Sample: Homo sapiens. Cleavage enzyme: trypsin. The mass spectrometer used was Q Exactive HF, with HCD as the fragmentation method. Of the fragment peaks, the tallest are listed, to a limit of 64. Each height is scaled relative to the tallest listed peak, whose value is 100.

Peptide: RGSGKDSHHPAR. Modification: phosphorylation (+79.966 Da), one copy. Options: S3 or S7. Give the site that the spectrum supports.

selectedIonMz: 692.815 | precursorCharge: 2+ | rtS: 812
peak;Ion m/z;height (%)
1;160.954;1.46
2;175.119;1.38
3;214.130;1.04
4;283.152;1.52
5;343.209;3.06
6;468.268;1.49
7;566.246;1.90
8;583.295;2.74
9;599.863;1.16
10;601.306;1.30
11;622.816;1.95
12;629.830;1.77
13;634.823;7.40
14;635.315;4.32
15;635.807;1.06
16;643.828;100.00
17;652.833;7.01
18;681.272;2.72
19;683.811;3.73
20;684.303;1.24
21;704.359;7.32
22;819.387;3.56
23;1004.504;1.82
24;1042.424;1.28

A fit to b6 at 681.272, y6 at 704.359 and y7 at 819.387 is obtained with S3 and not with S7. So it is S3: RGS(ph)GKDSHHPAR.

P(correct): 0.99
Ion assignments: {"175.119": "y1 +R", "343.209": "y3 +PA", "704.359": "y6 +SHH", "819.387": "y7 +D", "1004.504": "y9 +GK", "214.130": "b2 +RG", "566.246": "b5 +S(ph)GK", "681.272": "b6 +D", "1042.424": "b9 +SHH", "283.152": "b3-H3PO4", "468.268": "b5-H3PO4", "583.295": "b6-H3PO4", "643.828": "p-H3PO4²⁺", "683.811": "p-H2O²⁺", "684.303": "p-NH3²⁺"}